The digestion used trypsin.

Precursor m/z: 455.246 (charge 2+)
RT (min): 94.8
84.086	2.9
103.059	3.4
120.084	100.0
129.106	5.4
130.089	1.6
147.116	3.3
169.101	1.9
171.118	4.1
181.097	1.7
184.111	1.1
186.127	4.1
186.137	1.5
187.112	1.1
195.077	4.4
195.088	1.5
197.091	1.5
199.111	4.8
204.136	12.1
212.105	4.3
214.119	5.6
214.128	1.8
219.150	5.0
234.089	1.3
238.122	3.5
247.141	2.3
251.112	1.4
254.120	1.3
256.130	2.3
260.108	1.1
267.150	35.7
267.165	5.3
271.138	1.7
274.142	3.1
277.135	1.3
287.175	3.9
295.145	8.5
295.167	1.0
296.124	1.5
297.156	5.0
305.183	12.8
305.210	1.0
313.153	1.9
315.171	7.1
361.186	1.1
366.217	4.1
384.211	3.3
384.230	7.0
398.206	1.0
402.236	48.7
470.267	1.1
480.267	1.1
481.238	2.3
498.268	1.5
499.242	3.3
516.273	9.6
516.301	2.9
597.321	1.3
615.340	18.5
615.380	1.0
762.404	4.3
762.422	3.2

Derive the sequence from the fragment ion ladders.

Given a precursor m/z of 455.246 and a charge of 2+, the neutral mass equals 908.477 Da.

Here is the y series, read from the C-terminus and starting from water plus a proton (19.018):
y2 204.136: +185.118 = a gap, perhaps G + K
y3 305.183: +101.047 = T
y4 402.236: +97.053 = P
y5 516.273: +114.037 = N
y6 615.340: +99.067 = V
y7 762.422: +147.082 = F
Subtract the last y ion from the whole peptide (MH+): 147.06 = F

That gives FFVNPT(185.118 Da); these steps do not settle the rest.

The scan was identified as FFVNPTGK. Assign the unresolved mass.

- GK: calculated 185.116, observed 185.118
Whole peptide: calculated 908.476 Da, measured 908.477.

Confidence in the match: 0.99
Labelled peaks: y2 204.14, y3 305.18, y4 402.24, y5 516.27, y6 615.34, y7 762.42, b2 295.15, y1-NH3 130.09, y3-H2O 287.18, y4-H2O 384.23, y5-H2O 498.27, y5-NH3 499.24, b2-H2O 277.14, a2 267.15, a3 366.22, internal NP-CO 184.11, internal NP 212.11, internal VN 214.12, internal PTG 256.13, internal NPT 313.15, internal FVN 361.19